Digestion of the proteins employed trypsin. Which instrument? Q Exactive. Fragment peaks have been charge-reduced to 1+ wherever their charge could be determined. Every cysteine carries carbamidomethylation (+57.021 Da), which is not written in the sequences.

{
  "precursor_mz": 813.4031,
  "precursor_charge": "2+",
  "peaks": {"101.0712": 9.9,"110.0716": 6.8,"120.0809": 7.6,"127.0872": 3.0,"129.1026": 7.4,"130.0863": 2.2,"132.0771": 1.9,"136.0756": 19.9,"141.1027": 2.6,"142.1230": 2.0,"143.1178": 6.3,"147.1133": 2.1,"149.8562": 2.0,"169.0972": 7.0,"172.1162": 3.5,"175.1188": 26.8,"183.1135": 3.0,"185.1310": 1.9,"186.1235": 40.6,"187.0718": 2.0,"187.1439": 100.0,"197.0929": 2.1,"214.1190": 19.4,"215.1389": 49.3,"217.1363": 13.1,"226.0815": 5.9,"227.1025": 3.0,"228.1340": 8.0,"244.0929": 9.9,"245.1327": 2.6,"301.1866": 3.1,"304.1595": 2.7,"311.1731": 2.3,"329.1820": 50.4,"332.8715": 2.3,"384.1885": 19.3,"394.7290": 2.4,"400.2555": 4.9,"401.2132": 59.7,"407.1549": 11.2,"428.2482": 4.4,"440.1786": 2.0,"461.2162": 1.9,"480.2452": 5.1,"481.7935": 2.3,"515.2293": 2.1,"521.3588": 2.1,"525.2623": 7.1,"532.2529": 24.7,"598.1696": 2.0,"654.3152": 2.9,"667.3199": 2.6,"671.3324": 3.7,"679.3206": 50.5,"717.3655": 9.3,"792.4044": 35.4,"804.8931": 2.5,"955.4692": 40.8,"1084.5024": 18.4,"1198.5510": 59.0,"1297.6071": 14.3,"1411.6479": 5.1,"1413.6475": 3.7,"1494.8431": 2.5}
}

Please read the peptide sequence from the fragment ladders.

Precursor m/z 813.4031, charge 2+, neutral mass 1624.792 Da.

y series, read from the C-terminus, beginning at water plus a proton (19.018):
y1 175.1188: +156.1010 = R
y2 304.1595: +129.0407 = E
y3 401.2132: +97.0537 = P
y4 532.2529: +131.0397 = M
y5 679.3206: +147.0677 = F
y6 792.4044: +113.0838 = L/I
y7 955.4692: +163.0648 = Y
y8 1084.5024: +129.0332 = E
y9 1198.5510: +114.0486 = N
y10 1297.6071: +99.0561 = V
y11 1411.6479: +114.0408 = N
Subtract the last y ion from the whole peptide (MH+): 214.15 = a gap (could be L/I + T, in either order)

With a proton (1.007) as the starting point, the b ladder from the N-terminus reads:
b2 215.1389: +214.1316 = a gap (could be L/I + T, in either order)
b3 329.1820: +114.0431 = N
b4 428.2482: +99.0662 = V
b6 671.3324: +243.0842 = a gap (could be D + Q, or E + N, or G + W, in either order)

Reading, N- to C-terminus: [214.1316]NVNEYLFMPER (unresolved stretches are given as masses). L = Leu or Ile.

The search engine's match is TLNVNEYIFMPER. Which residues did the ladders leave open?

Gap 214.1316 -> TL (214.132)
Calculated mass 1624.792 Da; observed 1624.792 Da.

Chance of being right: 99%
Ions assigned: 175.12 y1, 304.16 y2, 401.21 y3, 532.25 y4, 679.32 y5, 792.40 y6, 955.47 y7, 1084.50 y8, 1198.55 y9, 1297.61 y10, 1411.65 y11, 215.14 b2, 329.18 b3, 428.25 b4, 671.33 b6, 384.19 y3-NH3, 515.23 y4-NH3, 311.17 b3-H2O, 525.26 b5-NH3, 654.32 b6-NH3, 187.14 a2, 301.19 a3, 400.26 a4, 804.89 p-NH3 2+, 186.12 int. NV-CO, 214.12 int. NV, 226.08 int. NE-H2O, 227.10 int. PE, 228.13 int. LN, 244.09 int. NE, 407.15 int. NEY, 120.08 imm. F, 136.08 imm. Y